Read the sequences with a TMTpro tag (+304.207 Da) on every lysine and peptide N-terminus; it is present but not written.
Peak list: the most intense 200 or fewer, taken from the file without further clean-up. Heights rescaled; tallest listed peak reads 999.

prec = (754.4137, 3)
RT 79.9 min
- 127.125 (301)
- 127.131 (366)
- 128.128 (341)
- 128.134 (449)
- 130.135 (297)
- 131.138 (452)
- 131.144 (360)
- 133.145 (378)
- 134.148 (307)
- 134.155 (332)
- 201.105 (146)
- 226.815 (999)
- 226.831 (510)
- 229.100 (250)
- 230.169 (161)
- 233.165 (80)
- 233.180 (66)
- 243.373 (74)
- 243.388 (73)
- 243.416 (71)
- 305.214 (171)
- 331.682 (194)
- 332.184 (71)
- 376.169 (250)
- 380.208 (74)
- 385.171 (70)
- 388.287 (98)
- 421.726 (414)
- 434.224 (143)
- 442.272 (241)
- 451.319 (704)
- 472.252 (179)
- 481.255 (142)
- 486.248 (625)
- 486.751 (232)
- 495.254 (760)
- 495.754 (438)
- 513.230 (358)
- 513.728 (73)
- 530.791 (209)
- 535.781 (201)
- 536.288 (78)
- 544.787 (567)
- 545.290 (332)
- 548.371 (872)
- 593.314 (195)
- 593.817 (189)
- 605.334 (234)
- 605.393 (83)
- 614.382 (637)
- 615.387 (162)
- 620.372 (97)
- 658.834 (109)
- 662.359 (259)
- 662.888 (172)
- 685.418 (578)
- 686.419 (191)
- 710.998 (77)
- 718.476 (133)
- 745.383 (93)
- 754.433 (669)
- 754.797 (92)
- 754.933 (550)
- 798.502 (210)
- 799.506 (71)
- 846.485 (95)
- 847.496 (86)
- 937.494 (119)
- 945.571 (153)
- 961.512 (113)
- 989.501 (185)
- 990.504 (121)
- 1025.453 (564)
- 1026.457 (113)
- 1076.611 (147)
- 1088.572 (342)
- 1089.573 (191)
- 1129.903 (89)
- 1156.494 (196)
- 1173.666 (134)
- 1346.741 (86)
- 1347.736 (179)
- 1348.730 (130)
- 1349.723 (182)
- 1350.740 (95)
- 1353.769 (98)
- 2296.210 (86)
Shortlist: {"HYGPTEVPMFIAYK": 0.99}
Mods: only the fixed ones; Elemental formula: C95[13C]14H163N19[15N]4O26S; Calculated mass: 2260.2211 Da; Precursor mass error: -0.8 ppm; Intensity explained: 62%; Bond coverage: 12 of 13; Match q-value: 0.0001; Measured neutral mass: 2260.219 Da
Labelled peaks: 127.125 [reporter ion] | 127.131 [reporter ion] | 128.128 [reporter ion] | 128.134 [reporter ion] | 130.135 [reporter ion] | 131.138 [reporter ion] | 131.144 [reporter ion] | 133.145 [reporter ion] | 134.148 [reporter ion] | 134.155 [reporter ion] | 201.105 [PM-CO internal] | 229.100 [PM internal] | 305.214 [cleaved tag] | 331.682 [b3²⁺] | 332.184 [b3²⁺+i] | 376.169 [PMF internal] | 380.208 [b4²⁺] | 385.171 [GPTE internal] | 421.726 [b5-H2O²⁺] | 442.272 [b1] | 451.319 [y1] | 486.248 [b6-H2O²⁺] | 486.751 [b6-H2O²⁺+i] | 495.254 [b6²⁺] | 495.754 [b6²⁺+i] | 535.781 [b7-H2O²⁺] | 536.288 [b7-H2O²⁺+i] | 544.787 [b7²⁺] | 545.290 [b7²⁺+i] | 593.314 [b8²⁺] | 593.817 [b8²⁺+i] | 605.334 [b2] | 614.382 [y2] | 615.387 [y2+i] | 658.834 [b9²⁺] | 662.359 [b3] | 685.418 [y3] | 686.419 [y3+i] | 798.502 [y4] | 799.506 [y4+i] | 945.571 [y5] | 989.501 [b6] | 990.504 [b6+i] | 1076.611 [y6] | 1088.572 [b7] | 1089.573 [b7+i] | 1173.666 [y7]

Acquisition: The analysed material came from Bdellovibrio bacteriovorus HD100. Experimental condition: strain: HD100 and K-12 MG1655; material: cell pellet; genotype: wild type; medium: Ca/HEPES buffer. Proteolysis: trypsin. Spectrometer: Orbitrap Fusion Lumos.